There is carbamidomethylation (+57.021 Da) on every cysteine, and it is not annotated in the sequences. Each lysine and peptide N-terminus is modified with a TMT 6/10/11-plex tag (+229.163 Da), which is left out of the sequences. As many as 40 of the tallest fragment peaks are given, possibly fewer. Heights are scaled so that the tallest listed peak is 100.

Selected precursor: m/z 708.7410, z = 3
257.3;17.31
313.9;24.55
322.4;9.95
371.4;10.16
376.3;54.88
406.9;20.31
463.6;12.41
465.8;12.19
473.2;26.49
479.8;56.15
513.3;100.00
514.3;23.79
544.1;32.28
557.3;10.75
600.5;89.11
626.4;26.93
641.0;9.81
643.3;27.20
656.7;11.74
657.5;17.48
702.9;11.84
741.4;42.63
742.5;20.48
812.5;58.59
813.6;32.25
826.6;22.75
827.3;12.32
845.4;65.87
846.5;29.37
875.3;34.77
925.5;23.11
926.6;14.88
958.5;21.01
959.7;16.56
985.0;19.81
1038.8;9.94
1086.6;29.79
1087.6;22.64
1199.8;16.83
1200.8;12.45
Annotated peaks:
* 257.3 = y2²⁺
* 313.9 = y3²⁺
* 322.4 = b5²⁺
* 371.4 = y4²⁺
* 376.3 = y1
* 406.9 = y5²⁺
* 463.6 = y6²⁺
* 465.8 = y10³⁺
* 473.2 = b3
* 479.8 = b8²⁺
* 513.3 = y2
* 514.3 = y2 iso1
* 544.1 = b9²⁺
* 600.5 = b10²⁺
* 626.4 = y3
* 643.3 = b5
* 656.7 = b11²⁺
* 702.9 = prec-H2O³⁺
* 741.4 = y4
* 742.5 = y4 iso1
* 812.5 = y5
* 813.6 = y5 iso1
* 826.6 = y13²⁺
* 827.3 = b7-H2O
* 845.4 = b7
* 846.5 = b7 iso1
* 875.3 = b15²⁺
* 925.5 = y6
* 926.6 = y6 iso1
* 958.5 = b8
* 1038.8 = y7
* 1086.6 = b9
* 1087.6 = b9 iso1
What it could be: {"AGDGISDIQLIADLHK": "near certain"}
Modifications: only the fixed ones | Theoretical neutral mass: 2123.1992 Da | Precursor error: +0.9 ppm | From protein: NAD+ synthase (PAPYR_668, A0ABQ8UYM3) | Species: Paratrimastix pyriformis

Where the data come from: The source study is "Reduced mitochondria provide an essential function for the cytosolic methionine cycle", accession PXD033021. Species of origin: Paratrimastix pyriformis. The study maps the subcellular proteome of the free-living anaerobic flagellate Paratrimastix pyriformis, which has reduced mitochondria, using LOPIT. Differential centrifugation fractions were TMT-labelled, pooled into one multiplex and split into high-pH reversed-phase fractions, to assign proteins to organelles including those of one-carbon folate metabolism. Conditions of this sample: material: cells; tmt channels: differential centrifugation subcellular fractions (LOPIT). Digestion was done with trypsin. Spectra from Orbitrap Fusion, fragmentation method CID. MS2 resolution: low (0.5 m/z tolerance).